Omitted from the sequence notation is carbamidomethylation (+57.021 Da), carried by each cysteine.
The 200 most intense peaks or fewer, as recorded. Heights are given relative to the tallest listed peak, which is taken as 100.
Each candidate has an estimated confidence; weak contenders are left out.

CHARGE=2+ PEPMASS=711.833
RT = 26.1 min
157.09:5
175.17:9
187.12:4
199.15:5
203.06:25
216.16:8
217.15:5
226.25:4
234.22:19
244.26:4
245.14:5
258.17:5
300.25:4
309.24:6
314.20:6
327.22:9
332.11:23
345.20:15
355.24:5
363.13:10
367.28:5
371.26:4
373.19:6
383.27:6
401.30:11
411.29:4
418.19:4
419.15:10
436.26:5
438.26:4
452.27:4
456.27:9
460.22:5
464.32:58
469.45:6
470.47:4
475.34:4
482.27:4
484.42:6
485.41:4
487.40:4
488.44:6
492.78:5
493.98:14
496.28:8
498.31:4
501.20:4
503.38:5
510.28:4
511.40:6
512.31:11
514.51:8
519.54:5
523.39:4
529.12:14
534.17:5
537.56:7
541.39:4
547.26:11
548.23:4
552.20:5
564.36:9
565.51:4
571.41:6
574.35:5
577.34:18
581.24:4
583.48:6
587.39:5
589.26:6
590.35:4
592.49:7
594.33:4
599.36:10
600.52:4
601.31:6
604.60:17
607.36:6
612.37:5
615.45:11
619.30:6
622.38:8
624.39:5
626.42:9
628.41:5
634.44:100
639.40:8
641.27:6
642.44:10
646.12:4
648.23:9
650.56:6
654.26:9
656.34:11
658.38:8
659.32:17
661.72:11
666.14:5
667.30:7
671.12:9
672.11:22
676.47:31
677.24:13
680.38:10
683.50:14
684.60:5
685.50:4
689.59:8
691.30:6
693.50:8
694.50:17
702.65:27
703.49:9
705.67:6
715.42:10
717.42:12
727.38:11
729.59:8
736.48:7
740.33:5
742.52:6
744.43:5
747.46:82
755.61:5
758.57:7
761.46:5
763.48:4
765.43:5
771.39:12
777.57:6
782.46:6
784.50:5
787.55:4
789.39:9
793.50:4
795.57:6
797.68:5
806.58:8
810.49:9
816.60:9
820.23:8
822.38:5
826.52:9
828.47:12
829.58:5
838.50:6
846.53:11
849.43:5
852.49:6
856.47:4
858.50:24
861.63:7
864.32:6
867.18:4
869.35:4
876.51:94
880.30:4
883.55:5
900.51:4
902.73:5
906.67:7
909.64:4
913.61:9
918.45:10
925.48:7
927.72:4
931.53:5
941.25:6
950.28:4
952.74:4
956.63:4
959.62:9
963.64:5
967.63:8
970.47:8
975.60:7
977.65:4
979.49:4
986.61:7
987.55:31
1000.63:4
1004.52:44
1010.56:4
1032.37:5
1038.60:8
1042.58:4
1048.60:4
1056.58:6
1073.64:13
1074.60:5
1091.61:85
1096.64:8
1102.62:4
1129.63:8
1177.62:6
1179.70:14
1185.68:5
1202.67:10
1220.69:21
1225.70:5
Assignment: SDESQELGITESK 99%
Molecular formula: C57H95N15O27
Calculated mass: 1421.6522 Da
Cleavages seen: 10 of 12
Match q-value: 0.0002
Precursor neutral mass: 1421.651 Da
Annotation:
175.17,a2
203.06,b2
216.16,y2-H2O
234.22,y2
314.20,b3-H2O
332.11,b3
345.20,y3-H2O
363.13,y3
419.15,b4
464.32,y4
547.26,b5
548.23,b5 isotope
577.34,y5
634.44,y6
659.32,b6-NH3 or y12-H2O 2+
676.47,b6
747.46,y7
771.39,b7-H2O
789.39,b7
828.47,b8-H2O
829.58,b8-H2O isotope
846.53,b8
858.50,y8-H2O
876.51,y8
959.62,b9
987.55,y9-NH3
1004.52,y9
1091.61,y10
1202.67,y11-H2O
1220.69,y11

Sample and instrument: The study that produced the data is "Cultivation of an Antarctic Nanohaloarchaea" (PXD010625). Experimental condition: run type: fraction series; organism: Candidatus Nanohaloarchaeum antarcticus with Halorubrum lacusprofundi (enrichment co-culture); material: cells (whole cell protein extract); extract: SDS-PAGE gel slice, in-gel trypsin digest; fraction: gel slice 52-95 kDa. Digestion: trypsin. Spectrometer: Orbitrap Fusion Lumos. Fragment masses are of low resolution, good to about 0.5 m/z.